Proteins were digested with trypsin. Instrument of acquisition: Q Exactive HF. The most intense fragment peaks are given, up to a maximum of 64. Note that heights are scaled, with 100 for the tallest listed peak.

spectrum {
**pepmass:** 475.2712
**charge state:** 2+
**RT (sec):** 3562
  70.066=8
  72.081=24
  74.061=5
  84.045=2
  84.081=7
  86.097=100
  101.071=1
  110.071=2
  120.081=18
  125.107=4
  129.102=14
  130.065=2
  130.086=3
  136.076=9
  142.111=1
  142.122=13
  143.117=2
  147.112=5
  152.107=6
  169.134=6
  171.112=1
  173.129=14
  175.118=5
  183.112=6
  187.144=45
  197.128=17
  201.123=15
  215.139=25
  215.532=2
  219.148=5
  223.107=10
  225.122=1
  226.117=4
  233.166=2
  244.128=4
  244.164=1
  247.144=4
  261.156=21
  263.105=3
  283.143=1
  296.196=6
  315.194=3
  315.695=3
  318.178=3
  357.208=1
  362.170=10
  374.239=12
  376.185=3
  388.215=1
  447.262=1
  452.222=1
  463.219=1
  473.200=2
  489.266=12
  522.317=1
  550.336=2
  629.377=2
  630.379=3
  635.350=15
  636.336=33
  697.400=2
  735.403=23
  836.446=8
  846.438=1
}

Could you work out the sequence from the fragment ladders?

The precursor ion (m/z 475.2712, charge 2+) has a neutral mass of 948.528 Da.

y series (read from the C-terminus; start 19.018, water plus a proton):
y1 147.112: +128.094 = K
y2 261.156: +114.044 = N
y3 374.239: +113.083 = L/I
y4 489.266: +115.027 = D
y5 636.336: +147.070 = F
y6 735.403: +99.067 = V
y7 836.446: +101.043 = T
Step from the final y ion to the whole peptide (MH+): 113.09 = L/I

The peptide in the match is LTVFDINK, at 948.528 Da by calculation. Caveat: nothing in these steps tells L from I.

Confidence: confident, 99%
Peaks accounted for:
mz,ion
72.081,Imm-V
74.061,Imm-T
84.081,Imm-K-NH3
86.097,Imm-L/I
120.081,Imm-F
129.102,y1-H2O
130.086,y1-NH3
147.112,y1
173.129,TV-CO internal
183.112,TV-H2O internal
187.144,a2
197.128,b2-H2O
201.123,TV internal
215.139,b2
219.148,VF-CO internal
244.128,y2-NH3
247.144,VF internal
261.156,y2
263.105,FD internal
296.196,b3-H2O
357.208,y3-NH3
362.170,VFD internal
374.239,y3
376.185,FDI internal
463.219,TVFD internal
489.266,y4
636.336,y5
735.403,y6
836.446,y7